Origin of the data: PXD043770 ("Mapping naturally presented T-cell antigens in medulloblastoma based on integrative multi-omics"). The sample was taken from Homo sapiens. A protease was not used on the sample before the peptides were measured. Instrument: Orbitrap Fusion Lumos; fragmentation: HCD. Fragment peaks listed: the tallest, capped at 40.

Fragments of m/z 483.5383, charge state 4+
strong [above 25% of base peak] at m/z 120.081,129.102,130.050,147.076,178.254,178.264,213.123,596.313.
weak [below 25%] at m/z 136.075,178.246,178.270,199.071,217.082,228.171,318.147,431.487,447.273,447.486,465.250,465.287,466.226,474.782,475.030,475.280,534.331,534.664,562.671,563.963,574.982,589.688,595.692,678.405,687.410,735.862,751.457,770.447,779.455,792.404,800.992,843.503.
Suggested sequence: VKEQIYKLAKKGLTPSQ (tentative, 60%)
Peak assignments:
130.05: y1-NH3
136.08: imm. Y
147.08: y1
217.08: y2-NH3
228.17: b2
534.33: b14(3+)
534.66: b14(3+) iso1
595.69: b16(3+)
779.46: y14-NH3(2+)
800.99: b14(2+)